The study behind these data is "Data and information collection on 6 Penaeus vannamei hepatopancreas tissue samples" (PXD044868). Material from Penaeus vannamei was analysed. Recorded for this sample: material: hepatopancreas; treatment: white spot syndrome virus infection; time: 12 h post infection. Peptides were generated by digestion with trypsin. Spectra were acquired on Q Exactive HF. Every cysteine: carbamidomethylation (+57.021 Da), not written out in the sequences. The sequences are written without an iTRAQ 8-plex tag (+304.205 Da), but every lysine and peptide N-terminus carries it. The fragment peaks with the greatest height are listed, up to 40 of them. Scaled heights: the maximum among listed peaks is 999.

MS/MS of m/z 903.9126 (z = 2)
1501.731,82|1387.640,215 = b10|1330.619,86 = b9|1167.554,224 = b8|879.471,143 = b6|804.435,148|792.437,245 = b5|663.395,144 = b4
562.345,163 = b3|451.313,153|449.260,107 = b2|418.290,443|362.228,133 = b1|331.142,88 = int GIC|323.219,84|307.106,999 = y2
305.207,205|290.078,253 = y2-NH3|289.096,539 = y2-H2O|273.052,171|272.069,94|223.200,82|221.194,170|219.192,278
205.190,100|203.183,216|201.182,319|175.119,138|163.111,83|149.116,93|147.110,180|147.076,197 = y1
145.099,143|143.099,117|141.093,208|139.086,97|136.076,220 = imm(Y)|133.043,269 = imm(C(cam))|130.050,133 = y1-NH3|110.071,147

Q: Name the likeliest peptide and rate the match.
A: GSLTESCQYGICQ 0.99

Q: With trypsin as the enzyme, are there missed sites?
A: The peptide contains none.

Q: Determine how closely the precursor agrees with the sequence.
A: The calculated m/z is 903.9188, so the error is -6.9 ppm.